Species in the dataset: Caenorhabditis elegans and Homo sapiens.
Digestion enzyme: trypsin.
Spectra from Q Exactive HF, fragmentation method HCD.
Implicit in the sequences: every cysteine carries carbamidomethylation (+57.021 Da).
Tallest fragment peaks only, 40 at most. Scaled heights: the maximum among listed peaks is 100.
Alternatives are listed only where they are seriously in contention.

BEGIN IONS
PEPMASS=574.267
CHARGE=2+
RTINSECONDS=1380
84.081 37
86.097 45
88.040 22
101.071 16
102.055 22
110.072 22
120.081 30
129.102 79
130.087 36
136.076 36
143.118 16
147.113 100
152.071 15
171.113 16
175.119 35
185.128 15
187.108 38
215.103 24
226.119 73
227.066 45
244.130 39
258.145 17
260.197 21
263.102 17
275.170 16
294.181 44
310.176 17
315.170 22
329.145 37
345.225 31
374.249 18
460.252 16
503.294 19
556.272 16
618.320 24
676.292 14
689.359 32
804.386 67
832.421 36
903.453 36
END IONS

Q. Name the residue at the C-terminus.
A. Lysine, symbol K.

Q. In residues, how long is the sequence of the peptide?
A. Length: 10 residues.

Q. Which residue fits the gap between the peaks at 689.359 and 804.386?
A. The two peaks differ by 115.027; this matches aspartate (D), residue mass 115.027.

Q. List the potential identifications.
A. [+42.0106]-SDVDADEARK
Assignment confidence: almost certain, 99%
Close rivals: -

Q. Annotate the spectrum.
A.
147.113 → y1
374.249 → y3
503.294 → y4
618.320 → y5
689.359 → y6
804.386 → y7
903.453 → y8
129.102 → y1-H2O
130.087 → y1-NH3
227.066 → b2-H2O
102.055 → a1
84.081 → immonium K-NH3
88.040 → immonium D

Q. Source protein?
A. Troponin I 4 (tni-4, O44572, Caenorhabditis elegans), residues 2 to 11.

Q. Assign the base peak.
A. Ion: y1. m/z: 147.113. Corresponds to the last residue (K), charge 1+.